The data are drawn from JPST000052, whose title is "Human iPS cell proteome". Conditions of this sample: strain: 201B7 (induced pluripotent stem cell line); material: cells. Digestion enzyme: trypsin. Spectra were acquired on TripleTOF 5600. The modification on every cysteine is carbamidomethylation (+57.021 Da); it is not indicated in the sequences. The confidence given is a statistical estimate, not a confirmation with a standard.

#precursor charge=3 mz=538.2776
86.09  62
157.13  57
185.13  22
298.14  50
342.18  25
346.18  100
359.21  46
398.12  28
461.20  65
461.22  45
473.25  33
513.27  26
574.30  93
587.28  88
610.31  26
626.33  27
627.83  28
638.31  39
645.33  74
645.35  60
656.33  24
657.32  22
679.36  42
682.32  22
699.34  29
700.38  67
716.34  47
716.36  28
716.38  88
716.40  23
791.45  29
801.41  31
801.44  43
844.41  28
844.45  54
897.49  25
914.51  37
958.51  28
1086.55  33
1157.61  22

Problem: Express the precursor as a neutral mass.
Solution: With 1.00728 as the proton mass, (m/z − 1.00728) × 3 = 1611.811 Da.

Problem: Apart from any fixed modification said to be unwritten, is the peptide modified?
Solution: No modifications to list.

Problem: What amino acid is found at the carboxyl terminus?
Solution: Arginine [R].

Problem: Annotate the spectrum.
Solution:
185.13 b2
346.18 y3
461.22 y4
574.30 y5
627.83 y12^2+
638.31 b7-H2O
645.33 y6
656.33 b7
699.34 y7-NH3
716.38 y7
844.41 y8
1086.55 y10
1157.61 y11

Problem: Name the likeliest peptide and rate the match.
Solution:
* ALSSPAELQAAIDGNR - almost certain, 99%

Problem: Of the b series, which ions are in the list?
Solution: b2 and b7.